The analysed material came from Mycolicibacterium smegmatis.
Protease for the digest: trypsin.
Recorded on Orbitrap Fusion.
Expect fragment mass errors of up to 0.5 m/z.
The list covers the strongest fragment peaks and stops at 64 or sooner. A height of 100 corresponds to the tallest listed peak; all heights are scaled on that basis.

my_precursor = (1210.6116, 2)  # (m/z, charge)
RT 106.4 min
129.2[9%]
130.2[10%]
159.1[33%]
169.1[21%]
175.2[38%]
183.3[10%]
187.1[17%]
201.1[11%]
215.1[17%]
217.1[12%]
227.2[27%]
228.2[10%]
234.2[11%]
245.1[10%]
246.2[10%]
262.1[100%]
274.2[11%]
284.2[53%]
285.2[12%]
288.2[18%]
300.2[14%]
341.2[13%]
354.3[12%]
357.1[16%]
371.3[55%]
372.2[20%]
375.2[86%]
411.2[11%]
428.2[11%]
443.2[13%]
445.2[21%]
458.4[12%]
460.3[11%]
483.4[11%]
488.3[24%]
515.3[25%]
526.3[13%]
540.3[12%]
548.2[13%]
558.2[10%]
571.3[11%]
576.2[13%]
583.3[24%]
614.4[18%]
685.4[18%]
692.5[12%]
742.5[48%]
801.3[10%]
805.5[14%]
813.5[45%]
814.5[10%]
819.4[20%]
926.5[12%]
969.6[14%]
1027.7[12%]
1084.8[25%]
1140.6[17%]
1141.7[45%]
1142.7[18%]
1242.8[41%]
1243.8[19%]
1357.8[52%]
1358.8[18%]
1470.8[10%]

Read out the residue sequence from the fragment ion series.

Precursor record: m/z 1210.6116 | charge 2+ | neutral mass 2419.209 Da.

From a start of water plus a proton (19.018), the y ions read from the C-terminal end:
y1 175.2: +156.2 = R
y2 288.2: +113.0 = L/I
y4 515.3: +227.1 = perhaps A + R, or K/Q + V, or L/I + N (order unknown)
y5 614.4: +99.1 = V
y6 685.4: +71.0 = A
y7 742.5: +57.1 = G
y8 813.5: +71.0 = A
y9 926.5: +113.0 = L/I
y10 1027.7: +101.2 = T
y11 1084.8: +57.1 = G
y12 1141.7: +56.9 = G
y13 1242.8: +101.1 = T
y14 1357.8: +115.0 = D
y15 1470.8: +113.0 = L/I
Whole peptide (MH+) minus the last y ion: 949.4 = residues not identified by this step

b series, N-terminal residue first, counted from a proton (1.007):
b2 262.1: +261.1 = perhaps C(+57.02) + T, or F + N, or M(+15.99) + N (order unknown)
b3 375.2: +113.1 = L/I
b4 488.3: +113.1 = L/I
b(n) 819.4: +331.1 = residues not identified by this step

From b 819.4, y 1470.8 and the neutral mass: 131.0 = M

Together the steps give (261.1 Da)LL(331.1 Da)MLDTGGTLAGAV(227.1 Da)LR, with each open stretch written as its mass. Any L could be I.

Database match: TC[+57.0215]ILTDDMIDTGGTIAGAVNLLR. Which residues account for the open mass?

TC[+57.0215] accounts for the 261.1 gap (calc. 261.078).
TDD accounts for the 331.1 gap (calc. 331.102).
NL accounts for the 227.1 gap (calc. 227.127).
Peptide mass: 2419.209 Da (calculated).

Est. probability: 0.99
Ion assignments:
175.2 y1
234.2 a2
262.1 b2
288.2 y2
357.1 b3-18
375.2 b3
460.3 a4
488.3 b4
515.3 y4
571.3 b5-18 or y12(2+)
614.4 y5
685.4 y6
742.5 y7
801.3 b7-18
813.5 y8
814.5 y8 iso1
819.4 b7
926.5 y9
1027.7 y10
1084.8 y11
1141.7 y12
1142.7 y12 iso1
1242.8 y13
1243.8 y13 iso1
1357.8 y14
1358.8 y14 iso1
1470.8 y15